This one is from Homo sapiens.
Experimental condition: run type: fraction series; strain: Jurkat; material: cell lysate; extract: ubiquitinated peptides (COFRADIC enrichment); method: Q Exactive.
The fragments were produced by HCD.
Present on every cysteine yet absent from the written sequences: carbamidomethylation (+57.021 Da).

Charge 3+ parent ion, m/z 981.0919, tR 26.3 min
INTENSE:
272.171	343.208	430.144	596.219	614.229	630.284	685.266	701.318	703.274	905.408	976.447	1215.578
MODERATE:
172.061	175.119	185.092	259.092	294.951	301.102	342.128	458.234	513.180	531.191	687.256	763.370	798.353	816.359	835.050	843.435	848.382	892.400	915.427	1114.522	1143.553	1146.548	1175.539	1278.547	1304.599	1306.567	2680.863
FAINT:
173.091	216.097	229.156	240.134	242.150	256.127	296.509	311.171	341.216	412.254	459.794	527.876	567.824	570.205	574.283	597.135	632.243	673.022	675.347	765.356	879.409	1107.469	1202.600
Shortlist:
  [+43.0058]-MDDDTAVLVIDNGSGMCKAGFAGDDAPR (prob. 90%)
PTMs: carbamylation on the N-terminus
Calculated monoisotopic mass: 2940.2688 Da
Observed mass: 2940.254 Da
Order taken from the database: M1-K18, G23-D24
Fragment matches: 175.12 = y(1); 272.17 = y(2); 343.21 = y(3); 458.23 = y(4); 630.28 = y(6); 701.32 = y(7); 848.38 = y(8); 905.41 = y(9); 976.45 = y(10)